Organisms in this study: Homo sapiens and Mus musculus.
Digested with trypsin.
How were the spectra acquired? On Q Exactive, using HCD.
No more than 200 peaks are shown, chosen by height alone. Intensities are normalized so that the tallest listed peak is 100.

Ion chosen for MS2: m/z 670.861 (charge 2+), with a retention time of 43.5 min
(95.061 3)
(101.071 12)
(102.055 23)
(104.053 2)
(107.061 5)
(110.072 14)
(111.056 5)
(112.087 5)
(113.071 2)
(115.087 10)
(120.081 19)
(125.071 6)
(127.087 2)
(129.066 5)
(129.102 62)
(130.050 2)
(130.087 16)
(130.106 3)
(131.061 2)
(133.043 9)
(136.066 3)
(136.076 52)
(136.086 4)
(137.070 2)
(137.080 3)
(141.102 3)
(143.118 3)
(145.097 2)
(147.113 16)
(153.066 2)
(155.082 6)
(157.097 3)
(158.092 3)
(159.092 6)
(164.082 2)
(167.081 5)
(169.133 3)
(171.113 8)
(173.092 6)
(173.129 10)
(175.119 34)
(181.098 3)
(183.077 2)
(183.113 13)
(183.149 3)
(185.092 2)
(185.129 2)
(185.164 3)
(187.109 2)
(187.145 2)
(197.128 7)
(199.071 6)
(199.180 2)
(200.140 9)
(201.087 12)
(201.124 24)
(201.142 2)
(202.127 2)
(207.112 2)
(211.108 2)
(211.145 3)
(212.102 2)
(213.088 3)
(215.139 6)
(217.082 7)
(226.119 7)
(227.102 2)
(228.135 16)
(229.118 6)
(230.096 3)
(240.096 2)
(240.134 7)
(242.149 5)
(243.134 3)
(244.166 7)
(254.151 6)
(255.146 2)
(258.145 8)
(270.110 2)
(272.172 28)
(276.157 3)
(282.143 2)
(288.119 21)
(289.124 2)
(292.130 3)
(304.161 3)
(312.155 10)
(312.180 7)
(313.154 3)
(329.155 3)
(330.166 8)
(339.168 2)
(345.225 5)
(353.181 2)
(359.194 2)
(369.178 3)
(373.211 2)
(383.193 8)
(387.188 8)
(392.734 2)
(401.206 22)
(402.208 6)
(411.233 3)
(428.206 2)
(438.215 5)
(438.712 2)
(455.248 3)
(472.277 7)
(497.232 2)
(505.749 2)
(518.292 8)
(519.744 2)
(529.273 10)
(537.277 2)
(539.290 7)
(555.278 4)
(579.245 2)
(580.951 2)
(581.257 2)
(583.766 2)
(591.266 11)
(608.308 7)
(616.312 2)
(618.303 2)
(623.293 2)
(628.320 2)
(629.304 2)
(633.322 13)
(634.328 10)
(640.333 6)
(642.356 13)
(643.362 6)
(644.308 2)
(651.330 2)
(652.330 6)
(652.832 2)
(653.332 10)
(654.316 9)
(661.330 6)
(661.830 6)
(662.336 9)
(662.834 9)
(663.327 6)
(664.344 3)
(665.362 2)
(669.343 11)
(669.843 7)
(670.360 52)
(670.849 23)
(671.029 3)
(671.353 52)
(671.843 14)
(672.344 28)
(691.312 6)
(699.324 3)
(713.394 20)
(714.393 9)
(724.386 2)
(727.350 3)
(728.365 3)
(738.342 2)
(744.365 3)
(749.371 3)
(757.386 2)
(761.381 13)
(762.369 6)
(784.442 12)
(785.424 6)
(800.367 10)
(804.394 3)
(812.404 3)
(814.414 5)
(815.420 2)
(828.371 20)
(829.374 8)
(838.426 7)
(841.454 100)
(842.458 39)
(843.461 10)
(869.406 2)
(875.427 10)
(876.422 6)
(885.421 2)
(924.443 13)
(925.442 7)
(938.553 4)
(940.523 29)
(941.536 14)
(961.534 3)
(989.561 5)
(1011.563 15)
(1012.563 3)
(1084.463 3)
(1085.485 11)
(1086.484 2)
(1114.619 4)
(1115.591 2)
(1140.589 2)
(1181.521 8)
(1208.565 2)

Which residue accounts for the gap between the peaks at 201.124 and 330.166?
Between the peaks lies a gap of 129.042, matching glutamate (E), for which the residue mass is 129.043.

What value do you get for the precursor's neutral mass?
1339.707 Da, calculated as (m/z − 1.00728) × 2.

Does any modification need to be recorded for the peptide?
No, nothing to report.

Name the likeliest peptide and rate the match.
1) LSEAVGAALQEPR	secure

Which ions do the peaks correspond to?
mz,ion
175.12,y1
272.17,y2
529.27,y4
642.36,y5
713.39,y6
784.44,y7
841.45,y8
1011.56,y10
1140.59,y11
201.12,b2
330.17,b3
401.21,b4
628.32,b7
940.52,b10
158.09,y1-17
255.15,y2-17
183.11,b2-18
312.16,b3-18
383.19,b4-18
539.29,b6-18
173.13,a2
373.21,a4
228.14,int AVG
270.11,int SEA-18
288.12,int SEA
387.19,int SEAV
101.07,imm. Q
102.06,imm. E
112.09,imm. R-17
202.13,b2+i
289.12,int SEA+i
402.21,b4+i
643.36,y5+i
714.39,y6+i
842.46,y8+i
843.46,y8+2i
1012.56,y10+i
Further peaks fit a co-eluting peptide: DGRPLC(cam)EPC(cam)YQDTLER/3 at m/z 670.30, with y2 304.16, b3 329.16, y4 518.29, y5 633.32, b6 699.32, y6 761.38, b7 828.37, y7 924.44, y9 1181.52